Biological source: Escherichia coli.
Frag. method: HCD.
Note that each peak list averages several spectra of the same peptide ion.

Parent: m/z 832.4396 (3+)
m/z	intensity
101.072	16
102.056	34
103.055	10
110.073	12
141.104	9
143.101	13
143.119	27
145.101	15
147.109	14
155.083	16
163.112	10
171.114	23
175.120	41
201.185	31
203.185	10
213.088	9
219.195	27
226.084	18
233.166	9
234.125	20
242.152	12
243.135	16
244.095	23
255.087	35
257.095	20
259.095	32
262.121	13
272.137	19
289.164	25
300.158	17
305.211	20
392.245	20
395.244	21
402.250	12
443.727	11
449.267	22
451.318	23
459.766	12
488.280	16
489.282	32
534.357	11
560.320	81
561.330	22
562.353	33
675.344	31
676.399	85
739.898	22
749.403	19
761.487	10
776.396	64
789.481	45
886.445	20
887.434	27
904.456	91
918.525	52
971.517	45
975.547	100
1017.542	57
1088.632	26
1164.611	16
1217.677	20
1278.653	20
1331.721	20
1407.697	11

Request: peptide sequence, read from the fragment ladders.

The 3+ precursor at m/z 832.4396 corresponds to a neutral mass of 2494.297 Da.

From the C-terminus, the y series, with water plus one proton (19.018) as its origin:
y1 175.120: +156.102 = R
y2 289.164: +114.044 = N
y3 402.250: +113.086 = L/I
y4 489.282: +87.032 = S
y5 560.320: +71.038 = A
y6 675.344: +115.024 = D
y7 776.396: +101.052 = T
y8 904.456: +128.060 = Q
y9 1017.542: +113.086 = L/I
y10 1164.611: +147.069 = F
y11 1278.653: +114.042 = N
y12 1407.697: +129.044 = E
Step from the last y ion to MH+: 1087.61 = an unassigned stretch

The b-ion series, read from the N-terminus, with a start of 1.007 (one proton):
b1 392.245: +391.238 = S with the terminal +304.21
b2 449.267: +57.022 = G
b3 562.353: +113.086 = L/I
b4 676.399: +114.046 = N
b5 789.481: +113.082 = L/I
b6 918.525: +129.044 = E
b7 975.547: +57.022 = G
b8 1088.632: +113.085 = L/I
b9 1217.677: +129.045 = E
b10 1331.721: +114.044 = N

This spectrum was matched to [+304.2054]-SGLNLEGLENFIQTDASINR, which has a computed mass of 2494.297 Da. Caveat: nothing in these steps tells L from I.

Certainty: 99%
Peaks accounted for: y1 at 175.12 | y2 at 289.16 | y3 at 402.25 | y4 at 489.28 | y5 at 560.32 | y6 at 675.34 | y7 at 776.40 | y8 at 904.46 | y9 at 1017.54 | y10 at 1164.61 | y11 at 1278.65 | y12 at 1407.70 | b1 at 392.25 | b2 at 449.27 | b3 at 562.35 | b4 at 676.40 | b5 at 789.48 | b6 at 918.53 | b7 at 975.55 | b8 at 1088.63 | b9 at 1217.68 | b10 at 1331.72 | y2-NH3 at 272.14 | y8-H2O at 886.45 | y8-NH3 at 887.43 | y8-H2O²⁺ at 443.73 | a3 at 534.36 | a5 at 761.49 | int. GL-CO at 143.12 | int. GL at 171.11 | int. EN-H2O at 226.08 | int. NF-CO at 234.13 | int. IQ at 242.15 | int. LE at 243.14 | int. EN at 244.10 | int. NF at 262.12 | int. LEG at 300.16 | imm Q at 101.07 | imm E at 102.06 | tag ion at 305.21 | y5 M+1 at 561.33